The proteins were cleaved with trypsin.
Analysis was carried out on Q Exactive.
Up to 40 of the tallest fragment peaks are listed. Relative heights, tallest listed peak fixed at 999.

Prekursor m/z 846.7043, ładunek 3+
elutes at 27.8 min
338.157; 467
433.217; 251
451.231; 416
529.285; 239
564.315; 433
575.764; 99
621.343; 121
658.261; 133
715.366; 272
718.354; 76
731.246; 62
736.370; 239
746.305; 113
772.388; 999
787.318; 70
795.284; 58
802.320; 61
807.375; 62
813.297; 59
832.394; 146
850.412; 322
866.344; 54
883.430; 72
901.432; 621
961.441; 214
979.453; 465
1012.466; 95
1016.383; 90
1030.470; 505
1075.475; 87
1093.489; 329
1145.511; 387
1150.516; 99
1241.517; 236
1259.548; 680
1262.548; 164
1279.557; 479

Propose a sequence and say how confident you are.
EHALLGDNENGENDEEGGEVADPK
Est. probability: 99%

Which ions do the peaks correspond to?
y(8) (772.388) | y(12) (1259.548) | y(9) (901.432) | y(10) (1030.470) | b(12) (1279.557) | b(9) (979.453) | b(5) (564.315) | b(4) (451.231) | y(11) (1145.511) | b(10) (1093.489) | b(8) (850.412) | y(7) (715.366) | b(4)-H2O (433.217) | b(7) (736.370) | y(12)-H2O (1241.517) | b(9)-H2O (961.441) | b(12)-NH3 (1262.548) | b(8)-H2O (832.394) | b(6) (621.343) | b(14)-NH3²⁺ (746.305) | b(11) (1150.516) | b(11)²⁺ (575.764) | y(10)-H2O (1012.466) | b(10)-H2O (1075.475) | b(7)-H2O (718.354) | y(9)-H2O (883.430)

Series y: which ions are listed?
y7, y8, y9, y10, y11 and y12.

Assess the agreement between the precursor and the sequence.
Since the calculated m/z is 846.7003, the error works out to +4.8 ppm.

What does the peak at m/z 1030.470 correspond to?
The ion at m/z 1030.470 is y(10), corresponding to the last 10 residues (EEGGEVADPK), charge 1+.

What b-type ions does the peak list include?
b4, b5, b6, b7, b8, b9, b10, b11 and b12.